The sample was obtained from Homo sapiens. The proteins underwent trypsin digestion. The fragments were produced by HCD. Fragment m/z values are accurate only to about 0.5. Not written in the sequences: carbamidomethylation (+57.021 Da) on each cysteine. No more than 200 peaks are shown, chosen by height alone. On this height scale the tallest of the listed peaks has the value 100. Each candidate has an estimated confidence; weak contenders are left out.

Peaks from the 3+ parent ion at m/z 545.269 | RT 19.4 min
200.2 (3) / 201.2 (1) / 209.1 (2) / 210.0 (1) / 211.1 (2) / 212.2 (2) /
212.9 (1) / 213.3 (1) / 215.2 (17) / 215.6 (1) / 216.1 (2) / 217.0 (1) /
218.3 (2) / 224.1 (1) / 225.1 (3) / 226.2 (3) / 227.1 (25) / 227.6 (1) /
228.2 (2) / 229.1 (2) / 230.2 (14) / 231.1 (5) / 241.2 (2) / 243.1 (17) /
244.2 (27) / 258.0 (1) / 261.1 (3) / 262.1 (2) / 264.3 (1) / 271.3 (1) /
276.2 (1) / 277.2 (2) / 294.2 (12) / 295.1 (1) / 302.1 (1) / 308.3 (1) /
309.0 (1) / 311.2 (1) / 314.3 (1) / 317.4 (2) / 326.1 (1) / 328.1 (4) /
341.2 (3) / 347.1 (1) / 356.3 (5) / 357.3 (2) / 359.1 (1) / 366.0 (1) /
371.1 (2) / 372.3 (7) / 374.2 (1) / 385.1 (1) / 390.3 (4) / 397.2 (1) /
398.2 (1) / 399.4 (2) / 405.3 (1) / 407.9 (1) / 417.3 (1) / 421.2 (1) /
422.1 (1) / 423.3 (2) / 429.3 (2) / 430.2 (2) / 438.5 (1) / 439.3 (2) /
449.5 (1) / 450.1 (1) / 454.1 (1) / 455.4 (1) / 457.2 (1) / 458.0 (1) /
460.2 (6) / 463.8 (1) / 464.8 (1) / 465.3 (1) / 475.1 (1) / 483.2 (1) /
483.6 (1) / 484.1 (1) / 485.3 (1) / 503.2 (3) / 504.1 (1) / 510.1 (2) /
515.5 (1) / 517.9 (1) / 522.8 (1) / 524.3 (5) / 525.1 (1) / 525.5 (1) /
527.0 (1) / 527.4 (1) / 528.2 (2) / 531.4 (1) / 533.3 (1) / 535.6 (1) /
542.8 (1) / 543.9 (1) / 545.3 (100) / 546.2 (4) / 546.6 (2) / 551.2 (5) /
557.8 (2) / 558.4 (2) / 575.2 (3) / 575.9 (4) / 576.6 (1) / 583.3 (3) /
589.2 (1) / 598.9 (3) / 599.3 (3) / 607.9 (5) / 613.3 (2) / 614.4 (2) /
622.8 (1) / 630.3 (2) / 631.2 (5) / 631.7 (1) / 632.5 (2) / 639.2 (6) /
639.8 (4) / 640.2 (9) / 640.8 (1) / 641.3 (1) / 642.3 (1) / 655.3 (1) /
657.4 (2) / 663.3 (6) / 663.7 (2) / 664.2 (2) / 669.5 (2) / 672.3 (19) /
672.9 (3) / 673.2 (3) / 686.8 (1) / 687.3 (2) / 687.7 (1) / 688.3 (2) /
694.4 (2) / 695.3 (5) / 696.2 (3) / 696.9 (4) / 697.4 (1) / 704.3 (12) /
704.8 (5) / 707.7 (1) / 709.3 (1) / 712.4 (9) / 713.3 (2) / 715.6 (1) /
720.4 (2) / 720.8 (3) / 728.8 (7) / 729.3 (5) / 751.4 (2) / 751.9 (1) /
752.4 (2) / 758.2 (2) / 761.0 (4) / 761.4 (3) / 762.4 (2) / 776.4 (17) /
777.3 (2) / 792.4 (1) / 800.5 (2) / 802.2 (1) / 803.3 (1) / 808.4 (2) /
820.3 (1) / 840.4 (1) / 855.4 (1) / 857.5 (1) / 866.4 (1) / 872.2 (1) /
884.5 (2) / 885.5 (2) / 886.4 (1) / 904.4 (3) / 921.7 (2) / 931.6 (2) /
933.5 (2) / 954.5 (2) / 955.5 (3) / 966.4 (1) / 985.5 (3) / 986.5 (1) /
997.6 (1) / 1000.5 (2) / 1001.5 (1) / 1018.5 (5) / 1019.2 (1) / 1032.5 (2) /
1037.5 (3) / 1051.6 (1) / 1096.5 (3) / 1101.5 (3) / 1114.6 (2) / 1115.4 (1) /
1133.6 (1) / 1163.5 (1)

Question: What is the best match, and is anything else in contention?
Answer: LLELM(+15.99)NKHDTEM(+15.99)K (almost certain, 99%)

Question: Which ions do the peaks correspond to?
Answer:
- b2, 227.1
- y2, 294.2
- b3, 356.3
- y3, 423.3
- y4, 524.3
- y4 isotope, 525.1
- y9^2+, 583.3
- y5, 639.2
- y10^2+, 640.2
- y11^2+, 704.3
- b6-H2O, 712.4
- b6-H2O isotope, 713.3
- y12^2+, 761.0
- y6, 776.4
- y6 isotope, 777.3
- y7, 904.4
- y8, 1018.5

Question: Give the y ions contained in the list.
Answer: y2, y3, y4, y5, y6, y7, y8, y9, y10, y11 and y12.

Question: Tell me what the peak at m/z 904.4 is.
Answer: That's y7 at m/z 904.4, in other words the last 7 residues (KHDTEMK), charge 1+.